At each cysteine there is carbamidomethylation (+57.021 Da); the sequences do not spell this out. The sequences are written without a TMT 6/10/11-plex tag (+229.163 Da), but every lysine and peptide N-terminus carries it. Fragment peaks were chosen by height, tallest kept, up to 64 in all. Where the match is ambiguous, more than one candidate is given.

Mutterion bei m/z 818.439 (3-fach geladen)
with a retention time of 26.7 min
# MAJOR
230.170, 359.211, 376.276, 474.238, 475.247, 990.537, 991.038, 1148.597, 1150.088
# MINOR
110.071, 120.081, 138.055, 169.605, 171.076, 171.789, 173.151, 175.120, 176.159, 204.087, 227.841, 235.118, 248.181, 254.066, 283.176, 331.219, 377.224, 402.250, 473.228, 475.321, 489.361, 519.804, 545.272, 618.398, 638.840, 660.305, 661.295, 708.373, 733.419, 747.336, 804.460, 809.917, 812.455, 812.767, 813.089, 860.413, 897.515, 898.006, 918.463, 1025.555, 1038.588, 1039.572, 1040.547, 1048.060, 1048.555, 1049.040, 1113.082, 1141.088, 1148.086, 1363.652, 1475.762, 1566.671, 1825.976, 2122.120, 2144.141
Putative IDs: {"EN[Deamidated]ADSLQASLRPHADELK": "99%"}
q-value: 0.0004
From protein: Apolipoprotein A-IV (APOA4, P06727)
Taxon: Homo sapiens
Observed mass: 2452.295 Da
Order not fixed by the main ion series: Q7-R11, P12-H13
Peak annotations:
Imm-H 110.071
tag ion 230.170
int(PH) 235.118
a1 331.219
b1 359.211
y1 376.276
b2 474.238
y2 489.361
b3 545.272
y3 618.398
b4 660.305
b11^2 708.373
y4 733.419
b5 747.336
y5 804.460
prec-NH3^3 812.767
b6 860.413
y14^2 897.515
b15^2 918.463
y16^2 990.537
y16^2 iso1 991.038
y7 1038.588
y17^2 1048.060
y17^2 iso1 1048.555

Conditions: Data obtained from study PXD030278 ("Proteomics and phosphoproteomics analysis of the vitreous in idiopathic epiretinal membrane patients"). The sample under study is from Homo sapiens. Sample conditions: material: vitreous humor. The digest was prepared with trypsin. Instrument used: Orbitrap Exploris 480. Fragmentation used: HCD.